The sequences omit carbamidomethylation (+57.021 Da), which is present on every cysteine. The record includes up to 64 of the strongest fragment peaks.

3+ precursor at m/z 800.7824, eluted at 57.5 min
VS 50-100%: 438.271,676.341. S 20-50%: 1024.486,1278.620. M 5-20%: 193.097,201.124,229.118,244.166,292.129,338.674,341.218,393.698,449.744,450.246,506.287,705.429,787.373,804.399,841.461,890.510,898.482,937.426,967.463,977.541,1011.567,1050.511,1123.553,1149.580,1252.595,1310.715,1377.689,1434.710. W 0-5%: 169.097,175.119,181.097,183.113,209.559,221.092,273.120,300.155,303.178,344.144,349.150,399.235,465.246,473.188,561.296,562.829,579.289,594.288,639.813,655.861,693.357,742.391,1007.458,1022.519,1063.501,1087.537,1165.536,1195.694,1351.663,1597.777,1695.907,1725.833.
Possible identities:
* RELPM[+15.9949]VVGLLADLSGQPAVPPPK	near certain
Modified residues: oxidation on M5 | Formula: C108H182N28O31S | Monoisotopic mass: 2399.3247 Da | Explained intensity: 31% | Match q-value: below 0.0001 | Protein: Type VI secretion system contractile sheath small subunit (tssB, Q0JYF8) | Precursor neutral mass: 2399.325 Da
Ion assignments:
244.17 y2
273.12 internal SGQ
300.16 internal LAD
341.22 y3
399.24 b3
438.27 y4
449.74 b8++
506.29 b9++
562.83 b10++
655.86 b12++
705.43 y7
742.39 b6
841.46 b7
890.51 y9
898.48 b8
977.54 y10
1011.57 b9
1195.69 b11
1310.72 b12
1695.91 b16
Likely also present: LDDELVDHLVEVGYQPEFGAR/3 at m/z 801.06, with y1 175.12, b2 229.12, y3 303.18, b3 344.14, y4 450.25, b4 473.19, y5 579.29, y6 676.34, y7 804.40, b8 937.43, y8 967.46, y9 1024.49, b9 1050.51, y10 1123.55, b10 1149.58, y11 1252.60, b11 1278.62, y12 1351.66, b12 1377.69, b13 1434.71, b14 1597.78, b15 1725.83

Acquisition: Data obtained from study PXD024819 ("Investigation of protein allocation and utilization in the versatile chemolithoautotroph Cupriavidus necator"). Source organism: Cupriavidus necator H16. Experimental condition: strain: H16 (DSM 428); genome: GCA_000009285.2; material: whole cells; setting: chemostat steady state; medium: minimal medium, ammonium limitation (fructose carbon source); dilution rate: 0.25 per hour. Proteins were subjected to digestion with trypsin. MS instrument: Q Exactive HF | fragmentation: HCD.